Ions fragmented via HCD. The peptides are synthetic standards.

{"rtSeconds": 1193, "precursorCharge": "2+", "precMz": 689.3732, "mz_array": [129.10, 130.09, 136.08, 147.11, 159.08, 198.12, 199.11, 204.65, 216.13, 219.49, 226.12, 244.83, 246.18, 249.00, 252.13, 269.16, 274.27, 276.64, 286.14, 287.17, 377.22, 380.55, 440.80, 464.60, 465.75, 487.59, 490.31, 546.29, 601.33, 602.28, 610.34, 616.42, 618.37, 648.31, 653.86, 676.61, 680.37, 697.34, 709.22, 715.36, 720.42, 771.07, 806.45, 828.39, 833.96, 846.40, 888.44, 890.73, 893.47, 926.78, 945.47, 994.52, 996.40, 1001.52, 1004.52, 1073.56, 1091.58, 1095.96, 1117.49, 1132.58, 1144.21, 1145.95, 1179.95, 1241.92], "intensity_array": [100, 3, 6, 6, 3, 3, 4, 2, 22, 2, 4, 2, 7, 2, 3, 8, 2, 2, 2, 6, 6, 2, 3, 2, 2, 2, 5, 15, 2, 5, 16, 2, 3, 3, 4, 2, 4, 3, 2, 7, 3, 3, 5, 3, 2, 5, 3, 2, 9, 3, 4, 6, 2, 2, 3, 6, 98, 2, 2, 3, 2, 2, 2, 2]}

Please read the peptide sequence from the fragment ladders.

The neutral mass of the precursor (m/z 689.3732, 2+) is 1376.732 Da.

y ions, from the C-terminus, starting at water plus a proton (19.018):
y1 147.11: +128.09 = K
y2 246.18: +99.07 = V
y3 377.22: +131.04 = M
y4 490.31: +113.09 = L/I
y5 618.37: +128.06 = Q
y7 806.45: +188.08 = perhaps G + M, or S + T (order unknown)
y8 893.47: +87.02 = S
y9 994.52: +101.05 = T
y10 1091.58: +97.06 = P
Last y -> MH+ (whole peptide): 286.16 = a stretch that the mass alone does not identify

b series, reading in from the N-terminus, initial value a proton (1.007):
b2 159.08: +158.07 = perhaps A + S, or G + T (order unknown)
b3 287.17: +128.09 = K
b ion 888.44: +601.27 = a stretch that the mass alone does not identify
b ion 1001.52: +113.08 = L/I
b ion 1132.58: +131.06 = M
The gap from the last b ion to the whole peptide (MH+, less water) is 227.15, which corresponds to perhaps A + R, or K + V (order unknown)

Sequence with mass gaps: <gap 158.07>KPTS<gap 188.08>QLMVK. Mass does not tell L from I, so L stands for either.

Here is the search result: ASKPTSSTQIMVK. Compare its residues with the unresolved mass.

AS weighs 158.069, for the gap of 158.07.
ST weighs 188.080, for the gap of 188.08.
Calculated mass 1376.733 Da; observed 1376.732 Da.

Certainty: very high
Peak assignments: 129.10 (y1-18), 1091.58 (y10), 216.13 (internal SK), 610.34 (y11(2+)), 546.29 (y10(2+)), 893.47 (y8), 269.16 (b3-18), 246.18 (y2), 287.17 (b3), 147.11 (y1), 1073.56 (y10-18), 377.22 (y3), 994.52 (y9), 806.45 (y7), 490.31 (y4), 602.28 (internal PTSSTQ), 680.37 (precursor-18(2+)), 199.11 (internal PT), 653.86 (y12(2+)), 888.44 (b9), 159.08 (b2), 1132.58 (b11), 618.37 (y5), 130.09 (y1-17), 198.12 (internal SK-18), 601.33 (y5-17), 1001.52 (b10), 286.14 (internal PTS)